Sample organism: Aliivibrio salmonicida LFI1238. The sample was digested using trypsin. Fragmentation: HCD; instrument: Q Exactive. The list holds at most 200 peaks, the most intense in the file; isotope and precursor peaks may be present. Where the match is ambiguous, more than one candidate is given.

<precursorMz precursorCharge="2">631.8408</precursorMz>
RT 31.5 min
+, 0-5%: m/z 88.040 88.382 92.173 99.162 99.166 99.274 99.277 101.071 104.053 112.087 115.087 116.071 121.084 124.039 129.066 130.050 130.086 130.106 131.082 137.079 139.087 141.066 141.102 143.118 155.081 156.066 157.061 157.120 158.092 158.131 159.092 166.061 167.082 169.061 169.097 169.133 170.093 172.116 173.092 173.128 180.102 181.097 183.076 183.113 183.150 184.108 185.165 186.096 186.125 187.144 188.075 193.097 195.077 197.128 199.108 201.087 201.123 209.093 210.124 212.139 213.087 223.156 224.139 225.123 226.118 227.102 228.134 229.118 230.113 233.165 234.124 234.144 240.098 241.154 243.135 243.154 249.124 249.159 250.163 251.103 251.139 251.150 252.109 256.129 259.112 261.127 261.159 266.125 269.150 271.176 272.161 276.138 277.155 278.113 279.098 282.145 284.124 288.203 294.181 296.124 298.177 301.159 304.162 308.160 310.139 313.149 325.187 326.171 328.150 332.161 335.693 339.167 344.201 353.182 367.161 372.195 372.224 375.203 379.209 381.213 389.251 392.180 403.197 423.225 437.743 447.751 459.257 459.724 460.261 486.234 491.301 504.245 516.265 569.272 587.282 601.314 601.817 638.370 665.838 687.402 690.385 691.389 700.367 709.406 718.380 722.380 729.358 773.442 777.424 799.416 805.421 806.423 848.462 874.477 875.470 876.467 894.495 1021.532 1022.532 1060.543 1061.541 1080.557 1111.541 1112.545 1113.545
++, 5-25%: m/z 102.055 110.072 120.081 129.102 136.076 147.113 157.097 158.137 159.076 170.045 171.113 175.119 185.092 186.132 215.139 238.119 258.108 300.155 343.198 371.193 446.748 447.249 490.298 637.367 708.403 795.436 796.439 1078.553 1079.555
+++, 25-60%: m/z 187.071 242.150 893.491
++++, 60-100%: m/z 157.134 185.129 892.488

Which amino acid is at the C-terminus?
Arginine, symbol R.

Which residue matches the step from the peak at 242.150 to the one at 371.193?
The spacing comes out at 129.043. That corresponds to glutamate (E), residue mass 129.043.

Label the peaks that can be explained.
175.12 y1 +R
288.20 y2 +L
389.25 y3 +T
490.30 y4 +T
637.37 y5 +F
708.40 y6 +A
795.44 y7 +S
892.49 y8 +P
446.75 y8++
1021.53 y9 +E
1078.55 y10 +G
185.13 b2 +AL
242.15 b3 +G
371.19 b4 +E
158.09 y1-NH3
271.18 y2-NH3
372.22 y3-NH3
777.42 y7-H2O
874.48 y8-H2O
875.47 y8-NH3
437.74 y8-H2O++
1060.54 y10-H2O
224.14 b3-H2O
353.18 b4-H2O
157.13 a2
343.20 a4
131.08 int SA-CO
141.07 int SA-H2O
143.12 int LG-CO
157.10 int PS-CO
159.08 int SA
167.08 int PS-H2O
169.06 int GE-H2O
171.11 int LG
185.09 int PS
187.07 int GE
187.14 int TL-CO
197.13 int TL-H2O
199.11 int EP-CO
209.09 int EP-H2O
215.14 int TL
227.10 int EP
238.12 int PSA-H2O
249.12 int FT
256.13 int PSA
282.15 int LGE-H2O
284.12 int GEP
300.16 int LGE
403.20 int PSAF
504.25 int PSAFT
102.06 imm E
112.09 imm R-NH3
120.08 imm F
121.08 imm F iso1
158.14 a2 iso1
172.12 int LG iso1
186.10 int PS iso1
188.08 int GE iso1
243.15 b3 iso1
301.16 int LGE iso1
344.20 a4 iso1
372.20 b4 iso1
447.25 y8++ iso1
447.75 y8++ iso2
491.30 y4 iso1
638.37 y5 iso1
709.41 y6 iso1
796.44 y7 iso1
876.47 y8-NH3 iso1
893.49 y8 iso1
894.50 y8 iso2
1022.53 y9 iso1
1061.54 y10-H2O iso1
1079.56 y10 iso1
1080.56 y10 iso2

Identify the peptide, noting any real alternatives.
ALGEPSAFTTLR [almost certain, 99%]

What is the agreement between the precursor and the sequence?
m/z (calc) = 631.8406; error = +0.3 ppm.

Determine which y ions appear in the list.
y1, y2, y3, y4, y5, y6, y7, y8, y9 and y10.